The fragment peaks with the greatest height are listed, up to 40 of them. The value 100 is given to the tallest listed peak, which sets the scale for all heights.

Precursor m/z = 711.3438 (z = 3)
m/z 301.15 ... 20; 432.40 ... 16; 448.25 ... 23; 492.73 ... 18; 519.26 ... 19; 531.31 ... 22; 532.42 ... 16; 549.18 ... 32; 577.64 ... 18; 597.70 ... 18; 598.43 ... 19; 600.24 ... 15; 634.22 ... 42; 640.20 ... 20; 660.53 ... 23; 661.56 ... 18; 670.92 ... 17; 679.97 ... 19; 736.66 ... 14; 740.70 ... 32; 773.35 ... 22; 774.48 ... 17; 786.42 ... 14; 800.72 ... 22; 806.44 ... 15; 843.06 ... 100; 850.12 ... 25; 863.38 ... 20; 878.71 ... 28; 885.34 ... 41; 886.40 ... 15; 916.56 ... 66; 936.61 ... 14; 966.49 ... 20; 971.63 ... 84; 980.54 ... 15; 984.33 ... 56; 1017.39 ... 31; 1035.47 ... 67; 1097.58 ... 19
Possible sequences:
  TADAAGLDAVVLGDGTADAFN[-17.0265]GK [0.75]
Observed mass: 2131.010 Da
Peak assignments: 301.15 [y3], 448.25 [y4], 519.26 [y5], 634.22 [y6], 806.44 [y8], 863.38 [y9], 432.40 [y9 2+], 1035.47 [y11], 980.54 [y21 2+], 600.24 [b7], 786.42 [b9], 885.34 [b10], 492.73 [b11 2+], 1097.58 [b12], 549.18 [b12 2+], 843.06 [b19 2+], 916.56 [b20 2+], 971.63 [y21-H2O 2+], 966.49 [b11-H2O], 984.33 [b22-H2O 2+ or b11], 886.40 [b10 M+1]

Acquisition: Organism(s): Bacillus subtilis subsp. subtilis str. 168. Experimental condition: strain: 168; material: cells; medium: LB; extract: anti-FLAG affinity pull-down, in-gel tryptic digest. The protein sample was treated with trypsin for digestion. Instrument = Q Exactive Plus. Fragment tolerance: 0.5 m/z.